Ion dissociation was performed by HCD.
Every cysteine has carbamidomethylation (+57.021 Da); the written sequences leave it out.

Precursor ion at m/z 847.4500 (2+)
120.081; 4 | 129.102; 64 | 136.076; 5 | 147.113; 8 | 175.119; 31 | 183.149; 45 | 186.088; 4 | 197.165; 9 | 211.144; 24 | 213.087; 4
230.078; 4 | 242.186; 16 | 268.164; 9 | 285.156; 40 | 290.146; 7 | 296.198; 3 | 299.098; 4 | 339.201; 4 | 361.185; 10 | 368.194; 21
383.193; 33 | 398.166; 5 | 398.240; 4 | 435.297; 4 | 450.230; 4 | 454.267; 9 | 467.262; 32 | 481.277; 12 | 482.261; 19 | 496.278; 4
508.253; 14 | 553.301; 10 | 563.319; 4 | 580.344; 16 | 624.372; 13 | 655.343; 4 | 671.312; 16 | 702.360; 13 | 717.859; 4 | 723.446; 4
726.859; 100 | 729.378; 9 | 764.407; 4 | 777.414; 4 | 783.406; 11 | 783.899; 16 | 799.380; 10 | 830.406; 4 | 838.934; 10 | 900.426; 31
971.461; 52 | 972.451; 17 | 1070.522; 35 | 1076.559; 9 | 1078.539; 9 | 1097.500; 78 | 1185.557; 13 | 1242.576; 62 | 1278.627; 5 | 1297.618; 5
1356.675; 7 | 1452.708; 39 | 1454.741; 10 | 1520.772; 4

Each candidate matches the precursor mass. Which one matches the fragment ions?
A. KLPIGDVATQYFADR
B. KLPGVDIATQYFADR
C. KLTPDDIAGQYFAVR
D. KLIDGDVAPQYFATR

A
Matched b and y ions: 17 for A, 13 for B, 5 for C and 5 for D.

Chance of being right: 99%
Annotation: 120.081 immonium F | 136.076 immonium Y | 175.119 y1+ | 183.149 int(LP-CO) | 211.144 int(LP) | 242.186 b2+ | 268.164 int(PIG) | 290.146 y2+ | 361.185 y3+ | 383.193 int(PIGD) | 435.297 b4-NH3+ | 482.261 int(PIGDV) | 508.253 y4+ | 553.301 int(PIGDVA) | 624.372 b6+ | 671.312 y5+ | 717.859 y13-H2O++ | 723.446 b7+ | 726.859 y13++ | 783.406 y14++ | 799.380 y6+ | 838.934 parent-NH3++ | 900.426 y7+ | 971.461 y8+ | 1070.522 y9+ | 1185.557 y10+ | 1242.576 y11+ | 1452.708 y13+